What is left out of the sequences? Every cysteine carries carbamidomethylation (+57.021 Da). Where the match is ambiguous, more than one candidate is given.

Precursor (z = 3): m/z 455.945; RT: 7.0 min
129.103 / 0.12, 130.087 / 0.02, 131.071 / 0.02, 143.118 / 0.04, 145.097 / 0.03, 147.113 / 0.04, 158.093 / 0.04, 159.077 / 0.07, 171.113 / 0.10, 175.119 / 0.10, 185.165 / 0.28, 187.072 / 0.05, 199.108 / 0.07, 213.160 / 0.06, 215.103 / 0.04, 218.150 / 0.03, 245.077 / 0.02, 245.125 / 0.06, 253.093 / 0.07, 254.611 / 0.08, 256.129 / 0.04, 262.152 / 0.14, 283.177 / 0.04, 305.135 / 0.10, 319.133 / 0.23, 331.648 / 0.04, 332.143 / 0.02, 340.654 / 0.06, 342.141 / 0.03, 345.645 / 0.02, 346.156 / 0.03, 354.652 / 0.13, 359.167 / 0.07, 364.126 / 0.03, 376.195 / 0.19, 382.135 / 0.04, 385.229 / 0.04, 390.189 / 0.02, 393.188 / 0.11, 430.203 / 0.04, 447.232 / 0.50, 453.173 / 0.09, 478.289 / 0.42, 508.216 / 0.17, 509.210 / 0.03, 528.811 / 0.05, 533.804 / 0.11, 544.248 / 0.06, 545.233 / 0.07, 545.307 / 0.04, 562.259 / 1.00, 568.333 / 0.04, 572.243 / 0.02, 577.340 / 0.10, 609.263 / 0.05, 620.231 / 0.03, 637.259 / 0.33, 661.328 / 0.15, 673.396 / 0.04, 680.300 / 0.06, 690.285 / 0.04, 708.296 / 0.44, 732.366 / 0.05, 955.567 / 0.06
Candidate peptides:
1. VIPTPGKKGAAQAK (prob. 99%)
Elemental formula: C61H108N18O17 | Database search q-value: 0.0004 | Protein's organism: Mus musculus | Precursor neutral mass: 1364.813 Da | Order not shown by the fragments: V1-I2, P5-K7, G9-Q12
Fragment assignments:
147.113,y1
218.150,y2
545.307,y6
673.396,y7
955.567,y10
478.289,y10 2+
528.811,y11 2+
577.340,y12 2+
385.229,y12 3+
213.160,b2
129.103,y1-H2O
130.087,y1-NH3
568.333,y12-H2O 2+
185.165,a2

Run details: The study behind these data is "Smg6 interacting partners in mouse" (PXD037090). Material from Mus musculus was analysed. Adult mouse testis lysate in nondenaturing buffer; IP with anti-SMG6, anti-SMG7 or rabbit IgG on Dynabeads Protein G; washed; nanoLC (C18, 30 min gradient) Orbitrap MS with HCD data-dependent acquisition. Cleaved with trypsin. Recorded with HCD fragmentation (instrument: LTQ Orbitrap Elite).